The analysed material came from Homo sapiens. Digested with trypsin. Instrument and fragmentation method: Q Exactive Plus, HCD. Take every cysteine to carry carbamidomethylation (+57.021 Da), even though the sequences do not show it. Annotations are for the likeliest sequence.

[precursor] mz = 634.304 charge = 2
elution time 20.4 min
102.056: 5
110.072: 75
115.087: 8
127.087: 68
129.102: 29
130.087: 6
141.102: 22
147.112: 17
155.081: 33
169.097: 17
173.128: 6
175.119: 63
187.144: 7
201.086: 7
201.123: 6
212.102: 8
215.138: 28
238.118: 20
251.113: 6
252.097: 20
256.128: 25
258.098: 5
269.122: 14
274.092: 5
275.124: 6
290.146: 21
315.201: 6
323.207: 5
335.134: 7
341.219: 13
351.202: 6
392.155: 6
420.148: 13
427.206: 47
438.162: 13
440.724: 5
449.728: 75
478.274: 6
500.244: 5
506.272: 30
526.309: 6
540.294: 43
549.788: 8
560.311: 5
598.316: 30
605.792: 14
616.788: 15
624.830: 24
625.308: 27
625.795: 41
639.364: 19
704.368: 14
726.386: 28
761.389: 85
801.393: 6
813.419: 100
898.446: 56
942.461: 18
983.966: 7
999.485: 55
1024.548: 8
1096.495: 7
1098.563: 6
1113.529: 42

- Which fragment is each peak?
  175.119 y1, 290.146 y2, 427.206 y3, 540.294 y4, 639.364 y5, 726.386 y6, 813.419 y7, 942.461 y8, 999.485 y9, 500.244 y9++, 1113.529 y10, 605.792 y11++, 155.081 b2, 269.122 b3, 1096.495 y10-NH3, 251.113 b3-H2O, 252.097 b3-NH3, 438.162 b5-NH3, 127.087 a2, 625.795 prec-NH3++, 212.102 int. PN, 102.056 imm(E), 110.072 imm(H)

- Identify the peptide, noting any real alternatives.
    GPNGESSVIHDR, probability 99%

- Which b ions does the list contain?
  b2 and b3.

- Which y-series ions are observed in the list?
  y1, y2, y3, y4, y5, y6, y7, y8, y9, y10 and y11.

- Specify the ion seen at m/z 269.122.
  At m/z 269.122 the ion is b3, which denotes the first 3 residues (GPN), charge 1+.